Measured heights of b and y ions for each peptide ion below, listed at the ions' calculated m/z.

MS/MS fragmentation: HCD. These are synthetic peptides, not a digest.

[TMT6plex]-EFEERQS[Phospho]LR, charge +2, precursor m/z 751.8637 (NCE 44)
(175.119 : 100) y1,(288.203 : 33) y2,(359.213 : 96) b1,(460.737 : 23) b5++,(506.281 : 47) b2,(635.324 : 72) b3,(764.366 : 42) b4,(920.468 : 15) b5

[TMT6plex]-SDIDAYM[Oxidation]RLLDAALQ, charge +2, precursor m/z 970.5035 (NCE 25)
(147.076 : 8) y1,(260.160 : 10) y2,(317.202 : 5) b1,(331.198 : 2) y3,(402.235 : 4) y4,(432.229 : 27) b2,(517.262 : 1) y5,(545.313 : 5) b3,(599.292 : 3) b8++,(630.346 : 1) y6,
(655.834 : 3) b9++,(660.340 : 45) b4,(712.376 : 9) b10++,(731.377 : 3) b5,(769.890 : 100) b11++,(805.408 : 14) b12++,(840.927 : 36) b13++,(894.441 : 3) b6,(897.469 : 82) b14++,(899.531 : 3) y8,
(1280.667 : 14) y11,(1395.694 : 3) y12,(1423.745 : 2) b10,(1508.778 : 7) y13,(1538.772 : 2) b11

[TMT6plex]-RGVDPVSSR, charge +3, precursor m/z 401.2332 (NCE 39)
(175.119 : 20) y1,(193.639 : 3) b1++,(222.150 : 11) b2++,(262.151 : 3) y2,(271.684 : 6) b3++,(273.156 : 2) y5++,(329.198 : 100) b4++,(349.183 : 10) y3,(377.724 : 5) b5++,(427.258 : 3) b6++,
(443.293 : 1) b2,(448.251 : 6) y4,(542.361 : 3) b3,(545.304 : 49) y5,(657.388 : 2) b4

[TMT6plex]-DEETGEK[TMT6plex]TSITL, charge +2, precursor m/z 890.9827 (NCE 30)
(233.150 : 5) y2,(345.197 : 26) b1,(474.240 : 16) b2,(603.282 : 17) b3,(624.330 : 22) b7++,(674.853 : 25) b8++,(718.369 : 75) b9++,(774.911 : 100) b10++,(825.435 : 69) b11++,(1020.614 : 2) y7,
(1077.635 : 6) y8,(1178.683 : 8) y9,(1307.726 : 5) y10,(1436.768 : 6) y11

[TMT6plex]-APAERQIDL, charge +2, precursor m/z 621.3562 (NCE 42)
(132.102 : 6) y1,(247.129 : 14) y2,(301.207 : 100) b1,(360.213 : 1) y3,(377.724 : 51) b5++,(398.260 : 7) b2,(441.753 : 20) b6++,(469.297 : 53) b3,(471.256 : 3) y8++,(488.271 : 1) y4,
(498.295 : 9) b7++,(555.809 : 41) b8++,(598.340 : 45) b4,(644.373 : 15) y5,(754.441 : 7) b5,(773.415 : 2) y6,(844.452 : 4) y7,(941.505 : 35) y8

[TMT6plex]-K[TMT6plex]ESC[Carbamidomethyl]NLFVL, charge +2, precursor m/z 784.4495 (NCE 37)
(231.170 : 3) y2,(482.270 : 11) b4++,(539.292 : 100) b5++,(587.428 : 3) b1,(595.834 : 55) b6++,(669.368 : 16) b7++,(716.471 : 1) b2,(718.902 : 2) b8++,(1077.576 : 5) b5,(1190.660 : 2) b6

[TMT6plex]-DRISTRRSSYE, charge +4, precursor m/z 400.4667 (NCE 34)
(148.060 : 24) y1,(251.153 : 15) b2++,(307.695 : 2) b3++,(311.124 : 5) y2,(320.193 : 3) b6+++,(345.197 : 84) b1,(351.211 : 2) b4++,(372.226 : 3) b7+++,(418.890 : 100) y10+++,(430.248 : 11) b9+++,
(479.785 : 2) b6++,(484.602 : 4) b10+++,(493.239 : 14) y8++,(549.781 : 16) y9++,(627.831 : 7) y10++